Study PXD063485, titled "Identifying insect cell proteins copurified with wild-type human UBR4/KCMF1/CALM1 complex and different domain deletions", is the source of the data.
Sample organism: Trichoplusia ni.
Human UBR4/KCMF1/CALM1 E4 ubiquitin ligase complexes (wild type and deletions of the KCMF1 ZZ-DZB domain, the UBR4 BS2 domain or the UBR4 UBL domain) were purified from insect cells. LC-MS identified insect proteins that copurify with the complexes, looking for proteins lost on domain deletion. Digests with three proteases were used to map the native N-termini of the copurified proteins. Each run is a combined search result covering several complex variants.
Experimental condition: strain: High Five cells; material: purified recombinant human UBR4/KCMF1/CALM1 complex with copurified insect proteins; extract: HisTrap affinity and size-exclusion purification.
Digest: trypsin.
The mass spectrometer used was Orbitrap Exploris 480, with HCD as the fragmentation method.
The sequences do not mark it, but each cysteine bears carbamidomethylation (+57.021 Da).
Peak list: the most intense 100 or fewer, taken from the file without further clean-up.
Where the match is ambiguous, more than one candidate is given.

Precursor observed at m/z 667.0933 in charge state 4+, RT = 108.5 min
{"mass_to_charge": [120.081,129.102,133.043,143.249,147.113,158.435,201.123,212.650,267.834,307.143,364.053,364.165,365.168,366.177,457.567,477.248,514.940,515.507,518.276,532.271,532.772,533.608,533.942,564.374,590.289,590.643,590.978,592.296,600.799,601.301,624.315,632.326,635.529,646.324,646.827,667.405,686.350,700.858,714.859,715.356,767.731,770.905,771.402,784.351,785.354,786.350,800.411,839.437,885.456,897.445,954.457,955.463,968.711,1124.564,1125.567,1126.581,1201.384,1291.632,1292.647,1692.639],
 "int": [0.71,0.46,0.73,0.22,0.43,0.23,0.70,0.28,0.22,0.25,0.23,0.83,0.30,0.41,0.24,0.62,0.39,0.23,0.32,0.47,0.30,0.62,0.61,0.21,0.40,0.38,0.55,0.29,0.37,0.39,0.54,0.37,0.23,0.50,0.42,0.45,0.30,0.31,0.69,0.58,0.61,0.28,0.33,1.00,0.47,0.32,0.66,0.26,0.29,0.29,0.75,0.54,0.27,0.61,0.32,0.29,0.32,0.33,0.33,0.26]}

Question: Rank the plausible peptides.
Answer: DLHSSTYARFLHLGLGLCFLGCK, 99%

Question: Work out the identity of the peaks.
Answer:
147.113 y1
307.143 y2
364.165 y3
477.248 y4
624.315 y5
784.351 y6
897.445 y7
954.457 y8
1124.564 y10
366.177 b3
1291.632 b11
646.324 b11^2
714.859 b12^2
771.402 b13^2
533.608 b14^3
129.102 y1-H2O
201.123 a2
120.081 immonium F
133.043 immonium C(cam)
365.168 y3 iso1
533.942 b14^3 iso1
646.827 b11^2 iso1
715.356 b12^2 iso1
785.354 y6 iso1
786.350 y6 iso2
955.463 y8 iso1
1125.567 y10 iso1
1292.647 b11 iso1

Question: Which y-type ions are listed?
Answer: y1, y2, y3, y4, y5, y6, y7, y8 and y10.

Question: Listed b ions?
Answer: b3, b11, b12, b13 and b14.

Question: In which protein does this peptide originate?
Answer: 26S proteasome non-ATPase regulatory subunit 2 (LOC113499000, A0A7E5W4C9), residues 529 to 551.